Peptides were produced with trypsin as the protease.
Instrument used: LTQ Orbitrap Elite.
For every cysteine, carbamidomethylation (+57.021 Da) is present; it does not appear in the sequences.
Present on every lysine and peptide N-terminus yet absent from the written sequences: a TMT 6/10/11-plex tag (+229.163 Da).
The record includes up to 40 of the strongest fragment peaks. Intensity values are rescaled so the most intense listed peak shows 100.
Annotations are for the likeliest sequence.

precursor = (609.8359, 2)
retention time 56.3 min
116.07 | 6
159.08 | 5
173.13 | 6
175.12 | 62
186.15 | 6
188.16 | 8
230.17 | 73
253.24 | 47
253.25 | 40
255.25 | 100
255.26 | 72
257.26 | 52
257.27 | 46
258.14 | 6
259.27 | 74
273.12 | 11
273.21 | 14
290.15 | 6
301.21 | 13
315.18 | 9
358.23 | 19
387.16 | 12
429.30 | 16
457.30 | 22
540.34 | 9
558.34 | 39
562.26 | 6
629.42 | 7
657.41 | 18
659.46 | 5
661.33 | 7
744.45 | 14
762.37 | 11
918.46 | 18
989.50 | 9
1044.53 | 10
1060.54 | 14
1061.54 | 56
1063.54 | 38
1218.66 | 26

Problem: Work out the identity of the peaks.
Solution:
- y1, 175.12
- y2, 290.15
- y5, 562.26
- y6, 661.33
- y7, 762.37
- y9, 918.46
- b1, 301.21
- b2, 358.23
- b3, 457.30
- b4, 558.34
- b5, 657.41
- b6, 744.45
- y2-17, 273.12
- y3-17, 387.16
- b4-18, 540.34
- a1, 273.21
- a3, 429.30
- a5, 629.42
- prec, 1218.66
- internal GVT, 258.14
- cleaved tag, 230.17

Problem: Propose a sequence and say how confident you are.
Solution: AGVTVSANDR
Probability correct: 0.99